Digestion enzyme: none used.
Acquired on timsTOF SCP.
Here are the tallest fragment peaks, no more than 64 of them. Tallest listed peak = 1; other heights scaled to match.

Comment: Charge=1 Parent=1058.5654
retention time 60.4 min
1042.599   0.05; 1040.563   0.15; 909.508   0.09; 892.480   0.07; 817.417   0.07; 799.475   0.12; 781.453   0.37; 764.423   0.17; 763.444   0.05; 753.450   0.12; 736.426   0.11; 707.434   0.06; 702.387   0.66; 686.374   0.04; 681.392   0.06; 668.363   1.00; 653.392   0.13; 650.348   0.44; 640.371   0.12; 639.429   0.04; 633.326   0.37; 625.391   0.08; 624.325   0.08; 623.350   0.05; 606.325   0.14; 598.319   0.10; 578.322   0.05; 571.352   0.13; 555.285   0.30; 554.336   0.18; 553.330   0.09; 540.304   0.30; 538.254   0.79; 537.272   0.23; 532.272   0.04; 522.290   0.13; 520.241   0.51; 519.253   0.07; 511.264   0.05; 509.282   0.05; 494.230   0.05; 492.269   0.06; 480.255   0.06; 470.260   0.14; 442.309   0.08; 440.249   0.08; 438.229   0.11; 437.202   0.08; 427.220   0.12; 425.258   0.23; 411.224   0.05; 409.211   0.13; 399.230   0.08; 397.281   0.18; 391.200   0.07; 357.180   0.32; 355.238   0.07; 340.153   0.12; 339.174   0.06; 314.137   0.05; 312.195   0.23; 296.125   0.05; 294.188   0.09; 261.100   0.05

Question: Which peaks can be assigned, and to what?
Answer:
b6 668.363
b5-NH3 538.254
y6 702.387
b6-H2O 650.348
b7 781.453
b3 357.180
b5 555.285
int. PTL 312.195
b5-H2O 537.272
b7-NH3 764.423
precursor-H2O 1040.563
a7 753.450
int. LDPT 427.220
a6 640.371
int. PTLLQ 553.330
int. PTL-H2O 294.188
b8 909.508
b4-NH3 437.202
int. LLQ 355.238
y7 817.417
y3 391.200
b8-NH3 892.480
int. DPT 314.137
b7-H2O 763.444
int. DPT-H2O 296.125

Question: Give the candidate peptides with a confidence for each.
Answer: QLDPTLLQM
Probability: 0.99

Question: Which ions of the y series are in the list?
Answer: y3, y6 and y7.